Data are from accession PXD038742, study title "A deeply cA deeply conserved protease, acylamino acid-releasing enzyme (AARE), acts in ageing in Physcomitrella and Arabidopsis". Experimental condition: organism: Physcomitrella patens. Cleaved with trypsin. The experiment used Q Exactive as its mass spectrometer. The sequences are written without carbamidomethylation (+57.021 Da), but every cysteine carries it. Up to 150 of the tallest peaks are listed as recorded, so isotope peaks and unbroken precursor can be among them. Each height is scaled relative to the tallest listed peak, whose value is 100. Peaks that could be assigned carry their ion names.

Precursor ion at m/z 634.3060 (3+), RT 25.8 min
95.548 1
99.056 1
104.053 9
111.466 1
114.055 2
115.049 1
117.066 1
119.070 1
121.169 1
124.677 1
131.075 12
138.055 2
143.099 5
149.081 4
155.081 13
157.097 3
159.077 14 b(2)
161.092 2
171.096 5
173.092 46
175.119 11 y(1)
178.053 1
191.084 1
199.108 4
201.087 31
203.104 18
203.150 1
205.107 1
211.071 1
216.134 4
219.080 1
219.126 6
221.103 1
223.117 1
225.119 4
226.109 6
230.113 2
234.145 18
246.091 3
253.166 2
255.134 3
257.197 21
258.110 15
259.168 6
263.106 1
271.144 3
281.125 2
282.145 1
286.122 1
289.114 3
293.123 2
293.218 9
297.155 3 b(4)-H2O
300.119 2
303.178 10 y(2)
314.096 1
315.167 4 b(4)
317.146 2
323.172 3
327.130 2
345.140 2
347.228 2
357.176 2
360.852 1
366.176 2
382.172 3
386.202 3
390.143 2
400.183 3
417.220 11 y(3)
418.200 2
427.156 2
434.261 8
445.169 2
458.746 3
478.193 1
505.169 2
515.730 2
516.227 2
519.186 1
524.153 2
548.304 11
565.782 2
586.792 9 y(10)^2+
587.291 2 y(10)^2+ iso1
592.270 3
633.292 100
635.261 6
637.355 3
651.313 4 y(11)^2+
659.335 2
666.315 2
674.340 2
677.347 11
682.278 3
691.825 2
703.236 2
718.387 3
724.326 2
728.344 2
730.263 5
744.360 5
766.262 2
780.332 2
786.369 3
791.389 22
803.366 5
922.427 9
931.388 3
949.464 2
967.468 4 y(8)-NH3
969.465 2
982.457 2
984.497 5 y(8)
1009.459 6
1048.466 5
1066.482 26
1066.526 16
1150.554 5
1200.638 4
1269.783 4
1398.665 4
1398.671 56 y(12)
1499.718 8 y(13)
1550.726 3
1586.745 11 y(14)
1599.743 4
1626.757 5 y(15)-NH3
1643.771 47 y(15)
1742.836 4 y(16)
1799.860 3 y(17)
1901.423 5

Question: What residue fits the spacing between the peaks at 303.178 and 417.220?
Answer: The residue matching the gap of 114.042 is asparagine (N), residue mass 114.043.

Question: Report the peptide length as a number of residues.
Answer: Residues: 18.

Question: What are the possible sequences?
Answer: TGVGSTPESTPQRADNQR 0.99

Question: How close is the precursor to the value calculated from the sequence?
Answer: Using the theoretical m/z of 634.3084, one obtains an error of -3.8 ppm.

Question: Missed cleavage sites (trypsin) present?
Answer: The count is 1, after R13.